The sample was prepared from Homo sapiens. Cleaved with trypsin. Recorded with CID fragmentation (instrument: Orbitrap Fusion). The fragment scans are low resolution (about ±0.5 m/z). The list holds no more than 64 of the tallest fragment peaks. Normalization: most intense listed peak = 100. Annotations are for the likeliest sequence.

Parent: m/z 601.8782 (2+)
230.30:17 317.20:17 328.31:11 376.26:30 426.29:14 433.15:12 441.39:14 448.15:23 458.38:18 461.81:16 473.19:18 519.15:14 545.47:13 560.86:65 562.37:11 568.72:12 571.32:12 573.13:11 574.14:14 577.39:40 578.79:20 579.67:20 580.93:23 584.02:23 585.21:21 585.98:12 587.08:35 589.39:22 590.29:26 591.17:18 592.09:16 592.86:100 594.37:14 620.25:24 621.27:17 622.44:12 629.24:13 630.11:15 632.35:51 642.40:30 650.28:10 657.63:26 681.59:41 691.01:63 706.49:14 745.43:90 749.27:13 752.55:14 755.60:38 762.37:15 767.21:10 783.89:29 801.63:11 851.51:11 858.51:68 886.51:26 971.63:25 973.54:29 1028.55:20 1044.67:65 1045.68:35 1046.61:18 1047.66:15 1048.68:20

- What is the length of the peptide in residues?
  9 residues long.

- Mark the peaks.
  317.20: b1
448.15: b2
458.38: y4
571.32: y5
592.86: precursor-H2O(2+)
632.35: b4
642.40: y6
745.43: b5
755.60: y7
858.51: b6
886.51: y8
971.63: b7
1028.55: b8

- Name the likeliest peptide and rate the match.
  [+229.1629]-SMLALLLGR
How sure: confident